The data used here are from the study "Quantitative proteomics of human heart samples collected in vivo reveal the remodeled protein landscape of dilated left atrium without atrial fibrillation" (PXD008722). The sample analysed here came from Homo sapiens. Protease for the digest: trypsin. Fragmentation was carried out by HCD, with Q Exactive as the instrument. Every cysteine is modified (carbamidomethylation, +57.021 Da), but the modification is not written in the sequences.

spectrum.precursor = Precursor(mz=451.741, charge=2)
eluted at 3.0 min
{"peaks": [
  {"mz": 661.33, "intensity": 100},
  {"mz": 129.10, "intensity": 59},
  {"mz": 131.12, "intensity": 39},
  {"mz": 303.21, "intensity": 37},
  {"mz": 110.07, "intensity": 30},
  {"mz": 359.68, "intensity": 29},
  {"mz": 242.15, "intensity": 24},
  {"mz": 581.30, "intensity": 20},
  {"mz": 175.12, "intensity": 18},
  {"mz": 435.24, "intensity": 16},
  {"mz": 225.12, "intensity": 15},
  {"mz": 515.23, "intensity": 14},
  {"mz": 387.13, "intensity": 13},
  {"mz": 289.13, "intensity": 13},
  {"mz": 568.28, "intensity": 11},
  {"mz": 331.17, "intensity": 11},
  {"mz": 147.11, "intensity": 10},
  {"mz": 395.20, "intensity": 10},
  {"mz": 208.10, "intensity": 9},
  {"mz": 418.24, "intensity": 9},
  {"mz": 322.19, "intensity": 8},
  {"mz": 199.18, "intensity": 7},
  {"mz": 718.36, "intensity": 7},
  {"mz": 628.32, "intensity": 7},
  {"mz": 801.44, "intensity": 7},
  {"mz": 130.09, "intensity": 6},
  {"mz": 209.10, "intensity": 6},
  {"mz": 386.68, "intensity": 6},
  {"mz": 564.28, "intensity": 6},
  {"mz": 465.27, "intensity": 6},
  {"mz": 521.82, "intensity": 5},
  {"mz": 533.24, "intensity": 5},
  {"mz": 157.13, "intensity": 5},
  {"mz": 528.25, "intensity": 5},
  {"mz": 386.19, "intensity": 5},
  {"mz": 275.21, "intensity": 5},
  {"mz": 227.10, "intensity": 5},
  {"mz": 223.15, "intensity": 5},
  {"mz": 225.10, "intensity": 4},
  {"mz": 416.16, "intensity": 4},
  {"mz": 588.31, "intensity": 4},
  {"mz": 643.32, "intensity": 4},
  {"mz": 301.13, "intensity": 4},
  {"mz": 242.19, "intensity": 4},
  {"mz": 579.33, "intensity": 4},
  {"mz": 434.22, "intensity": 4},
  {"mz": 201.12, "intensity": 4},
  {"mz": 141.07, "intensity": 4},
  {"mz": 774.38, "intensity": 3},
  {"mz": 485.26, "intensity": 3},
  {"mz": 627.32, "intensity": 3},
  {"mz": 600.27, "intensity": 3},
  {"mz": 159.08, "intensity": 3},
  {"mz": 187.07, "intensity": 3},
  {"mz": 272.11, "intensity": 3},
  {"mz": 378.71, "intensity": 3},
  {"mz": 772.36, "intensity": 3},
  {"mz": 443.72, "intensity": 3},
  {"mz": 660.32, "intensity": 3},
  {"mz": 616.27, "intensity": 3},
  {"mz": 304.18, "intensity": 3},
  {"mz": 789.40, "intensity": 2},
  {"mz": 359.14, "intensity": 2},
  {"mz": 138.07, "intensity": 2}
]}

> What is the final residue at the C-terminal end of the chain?
Lysine, written K.

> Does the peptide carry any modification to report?
No.

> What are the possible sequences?
- LQPECKK (confidence 99%)

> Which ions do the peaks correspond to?
y1-H2O at 129.10, y1-NH3 at 130.09, y1 at 147.11, b2-NH3 at 225.12, b2 at 242.15, y2 at 275.21, y5(2+) at 331.17, y6-H2O(2+) at 386.19, y6-NH3(2+) at 386.68, internal-PEC at 387.13, y6(2+) at 395.20, y3 at 435.24, internal-PECK at 515.23, y4 at 564.28, y5-H2O at 643.32, y5 at 661.33, y6-NH3 at 772.36, y6 at 789.40

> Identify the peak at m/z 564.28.
m/z 564.28 is assigned as y4, that is, the last 4 residues (ECKK), charge 1+.

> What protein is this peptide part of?
Golgi apparatus protein 1 (GLG1, Q92896), residues 1104 to 1110.